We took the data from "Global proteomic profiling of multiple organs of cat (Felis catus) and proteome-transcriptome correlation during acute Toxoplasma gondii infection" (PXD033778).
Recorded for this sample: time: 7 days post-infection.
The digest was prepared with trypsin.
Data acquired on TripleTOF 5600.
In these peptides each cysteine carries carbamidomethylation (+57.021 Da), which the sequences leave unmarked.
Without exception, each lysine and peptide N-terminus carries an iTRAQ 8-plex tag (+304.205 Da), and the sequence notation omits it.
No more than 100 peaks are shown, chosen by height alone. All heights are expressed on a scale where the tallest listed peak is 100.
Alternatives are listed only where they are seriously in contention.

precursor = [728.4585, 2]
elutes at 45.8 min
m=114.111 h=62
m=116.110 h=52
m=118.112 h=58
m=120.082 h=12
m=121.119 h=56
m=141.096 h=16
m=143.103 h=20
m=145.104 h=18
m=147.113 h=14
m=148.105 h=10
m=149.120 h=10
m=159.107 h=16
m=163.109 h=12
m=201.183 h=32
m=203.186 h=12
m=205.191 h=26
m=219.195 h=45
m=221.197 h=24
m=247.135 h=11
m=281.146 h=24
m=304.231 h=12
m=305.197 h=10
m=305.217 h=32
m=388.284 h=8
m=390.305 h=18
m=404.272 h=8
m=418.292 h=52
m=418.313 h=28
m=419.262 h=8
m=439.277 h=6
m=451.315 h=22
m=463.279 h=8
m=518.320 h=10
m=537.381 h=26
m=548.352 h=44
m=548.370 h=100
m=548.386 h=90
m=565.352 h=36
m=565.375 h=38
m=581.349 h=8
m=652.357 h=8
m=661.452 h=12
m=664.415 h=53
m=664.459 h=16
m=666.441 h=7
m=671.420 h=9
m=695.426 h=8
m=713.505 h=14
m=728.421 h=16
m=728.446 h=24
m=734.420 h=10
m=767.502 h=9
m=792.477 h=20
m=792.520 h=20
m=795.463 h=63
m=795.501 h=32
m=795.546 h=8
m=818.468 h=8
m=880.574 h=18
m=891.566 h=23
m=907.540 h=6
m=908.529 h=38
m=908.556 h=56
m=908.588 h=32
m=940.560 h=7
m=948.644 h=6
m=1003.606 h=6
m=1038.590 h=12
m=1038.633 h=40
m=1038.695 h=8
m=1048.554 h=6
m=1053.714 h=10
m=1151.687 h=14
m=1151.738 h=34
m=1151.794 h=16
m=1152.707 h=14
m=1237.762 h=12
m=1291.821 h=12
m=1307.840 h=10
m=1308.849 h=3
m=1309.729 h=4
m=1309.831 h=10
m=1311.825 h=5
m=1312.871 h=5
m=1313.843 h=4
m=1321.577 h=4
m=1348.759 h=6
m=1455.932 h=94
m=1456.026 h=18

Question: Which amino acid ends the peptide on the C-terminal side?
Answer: It is lysine (K).

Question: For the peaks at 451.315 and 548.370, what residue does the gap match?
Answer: It works out to 97.055, which fits proline (P) (residue mass 97.053).

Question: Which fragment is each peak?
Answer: reporter = 114.111, reporter = 116.110, reporter = 118.112, reporter = 121.119, a1 = 390.305, b1 = 418.292, y1 = 451.315, a2 = 537.381, y2 = 548.370, b2 = 565.375, y3 = 661.452, b4 = 795.463, y5 = 891.566, b5 = 908.556, y6 = 1038.633

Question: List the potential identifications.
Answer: IFVMIPK
Chance of being right: 0.95

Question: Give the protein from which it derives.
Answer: RRM domain-containing protein (RBM45, A0ABI7ZM93), residues 125 to 131.

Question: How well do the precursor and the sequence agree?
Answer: -8.2 ppm, based on a calculated m/z of 728.4645.

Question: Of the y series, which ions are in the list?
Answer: y1, y2, y3, y5 and y6.